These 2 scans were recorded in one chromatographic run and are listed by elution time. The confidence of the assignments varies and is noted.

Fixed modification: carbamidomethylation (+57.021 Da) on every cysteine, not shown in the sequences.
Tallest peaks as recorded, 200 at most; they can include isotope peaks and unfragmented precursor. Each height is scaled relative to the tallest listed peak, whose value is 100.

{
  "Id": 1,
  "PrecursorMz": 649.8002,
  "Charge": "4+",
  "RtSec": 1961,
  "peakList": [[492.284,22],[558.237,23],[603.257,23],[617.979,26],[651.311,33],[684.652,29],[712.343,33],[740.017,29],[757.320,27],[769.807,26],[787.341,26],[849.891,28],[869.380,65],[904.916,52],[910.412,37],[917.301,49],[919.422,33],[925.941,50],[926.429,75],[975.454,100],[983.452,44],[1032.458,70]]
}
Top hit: no reliable match
Measured neutral mass: 2595.172 Da

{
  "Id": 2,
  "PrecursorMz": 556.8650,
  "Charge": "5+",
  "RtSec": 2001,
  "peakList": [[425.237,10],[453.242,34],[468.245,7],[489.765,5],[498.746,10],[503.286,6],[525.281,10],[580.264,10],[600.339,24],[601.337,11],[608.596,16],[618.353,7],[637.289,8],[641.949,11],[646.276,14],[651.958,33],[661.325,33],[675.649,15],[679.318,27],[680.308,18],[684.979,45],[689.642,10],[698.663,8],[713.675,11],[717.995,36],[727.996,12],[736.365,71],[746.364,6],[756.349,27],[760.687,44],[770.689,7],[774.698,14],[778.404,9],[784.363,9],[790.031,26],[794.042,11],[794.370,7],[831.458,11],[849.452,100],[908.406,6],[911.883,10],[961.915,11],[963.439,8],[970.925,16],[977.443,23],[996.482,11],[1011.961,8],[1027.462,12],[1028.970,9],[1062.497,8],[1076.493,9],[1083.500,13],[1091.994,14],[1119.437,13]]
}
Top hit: not identified
Measured neutral mass: 2779.289 Da

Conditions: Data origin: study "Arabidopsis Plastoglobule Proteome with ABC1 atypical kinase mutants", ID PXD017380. Source species: Arabidopsis thaliana. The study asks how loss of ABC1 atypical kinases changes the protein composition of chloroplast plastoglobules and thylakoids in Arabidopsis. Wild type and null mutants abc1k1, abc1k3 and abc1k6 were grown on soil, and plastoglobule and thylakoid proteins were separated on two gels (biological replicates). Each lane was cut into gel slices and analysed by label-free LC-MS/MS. Sample conditions: strain: Col-0; time: 2.5 weeks growth; medium: soil, 16 hour photoperiod. Proteins were subjected to digestion with trypsin. The spectra were recorded on Q Exactive.